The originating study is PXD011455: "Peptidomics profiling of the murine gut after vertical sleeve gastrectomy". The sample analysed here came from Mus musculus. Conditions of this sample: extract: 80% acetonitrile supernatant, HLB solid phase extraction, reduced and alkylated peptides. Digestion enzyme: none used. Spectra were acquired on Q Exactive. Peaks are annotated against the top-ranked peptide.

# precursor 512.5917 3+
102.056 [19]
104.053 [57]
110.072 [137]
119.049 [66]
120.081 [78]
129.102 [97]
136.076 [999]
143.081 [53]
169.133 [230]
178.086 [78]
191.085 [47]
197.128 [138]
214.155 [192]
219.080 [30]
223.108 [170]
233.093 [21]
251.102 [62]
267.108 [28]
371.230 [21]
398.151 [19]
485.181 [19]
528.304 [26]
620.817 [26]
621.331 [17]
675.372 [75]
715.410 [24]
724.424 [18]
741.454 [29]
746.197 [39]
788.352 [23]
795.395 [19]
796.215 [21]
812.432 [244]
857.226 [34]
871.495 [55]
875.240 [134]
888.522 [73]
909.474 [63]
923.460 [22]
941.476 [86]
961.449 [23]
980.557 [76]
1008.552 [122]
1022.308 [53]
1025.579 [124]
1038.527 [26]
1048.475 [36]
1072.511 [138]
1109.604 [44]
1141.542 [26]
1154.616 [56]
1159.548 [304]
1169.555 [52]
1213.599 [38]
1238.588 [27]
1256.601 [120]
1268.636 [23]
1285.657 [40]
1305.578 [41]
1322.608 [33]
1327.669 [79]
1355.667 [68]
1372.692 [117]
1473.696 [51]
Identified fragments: 214.155 is y2, 741.454 is y6, 371.230 is y6^2, 888.522 is y7, 1025.579 is y8, 1154.616 is y9, 1285.657 is y10, 1372.692 is y11, 251.102 is b2, 1322.608 is b10, 724.424 is y6-NH3, 871.495 is y7-NH3, 1008.552 is y8-NH3, 1268.636 is y10-NH3, 1355.667 is y11-NH3, 233.093 is b2-H2O, 1305.578 is b10-NH3, 223.108 is a2, 191.085 is SM-CO internal, 219.080 is SM internal, 267.108 is EH internal, 398.151 is MEH internal, 485.181 is SMEH internal, 528.304 is RWGK internal, 102.056 is imm E, 104.053 is imm M, 110.072 is imm H, 120.081 is imm F, 136.076 is imm Y
Call: YSMEHFRWGKPV-[Amidated]
Estimated probability: 0.99
Not ruled out: none in contention
Modified residues: amidation on the C-terminus | Formula: C72H102N20O16S | Precursor mass error: +1.9 ppm | Bond coverage: 7 of 11 | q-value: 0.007 | From protein: Pro-opiomelanocortin (Pomc, P01193) | Position in protein: 125-136 | Protein's organism: Mus musculus